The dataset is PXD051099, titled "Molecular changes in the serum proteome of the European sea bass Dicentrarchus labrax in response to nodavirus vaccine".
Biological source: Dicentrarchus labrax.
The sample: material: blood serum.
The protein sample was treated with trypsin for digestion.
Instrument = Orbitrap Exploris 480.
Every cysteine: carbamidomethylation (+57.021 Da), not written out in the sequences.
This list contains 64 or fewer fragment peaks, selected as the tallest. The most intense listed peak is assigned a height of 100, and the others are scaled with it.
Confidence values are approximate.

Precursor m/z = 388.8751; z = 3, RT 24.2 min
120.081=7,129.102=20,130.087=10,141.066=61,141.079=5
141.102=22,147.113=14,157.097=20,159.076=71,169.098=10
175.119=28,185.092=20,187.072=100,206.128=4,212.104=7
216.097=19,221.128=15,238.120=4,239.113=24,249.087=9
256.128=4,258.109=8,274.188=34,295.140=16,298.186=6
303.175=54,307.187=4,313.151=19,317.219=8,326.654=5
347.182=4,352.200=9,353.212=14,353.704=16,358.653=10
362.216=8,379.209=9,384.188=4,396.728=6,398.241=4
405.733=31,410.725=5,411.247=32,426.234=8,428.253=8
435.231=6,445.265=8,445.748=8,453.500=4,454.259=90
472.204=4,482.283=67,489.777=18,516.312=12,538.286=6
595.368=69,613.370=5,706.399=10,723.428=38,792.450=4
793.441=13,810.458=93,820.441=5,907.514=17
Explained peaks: 141.10 is internal AP-CO, 157.10 is internal PS-CO, 159.08 is a2, 169.10 is internal AP, 175.12 is y1, 185.09 is internal PS, 187.07 is b2, 206.13 is y3++, 216.10 is internal SQ, 238.12 is internal APS-H2O, 256.13 is internal APS, 258.11 is b3, 274.19 is y2, 295.14 is internal PSQ-H2O, 298.19 is y5++, 303.18 is y8+++, 313.15 is internal PSQ, 353.70 is y6-NH3++, 362.22 is y6++, 384.19 is internal APSQ, 396.73 is y7-H2O++, 405.73 is y7++, 411.25 is y3, 426.23 is internal PSQL, 445.75 is y8-NH3++, 454.26 is y8++, 482.28 is y4, 489.78 is y9++, 538.29 is y10-H2O++, 595.37 is y5, 706.40 is y6-NH3, 723.43 is y6, 792.45 is y7-H2O, 810.46 is y7, 907.51 is y8
Sequence: ADAPSQLAHVR (prob. 99%)
Chemical formula: C49H81N17O16 | Calculated monoisotopic mass: 1163.6047 Da | Mass error: -1.1 ppm | Share of listed intensity explained: 76% | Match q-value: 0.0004 | Taxon: Dicentrarchus labrax | Measured neutral mass: 1163.603 Da | Specificity: one end was not made by the enzyme | Order not shown by the fragments: A1-D2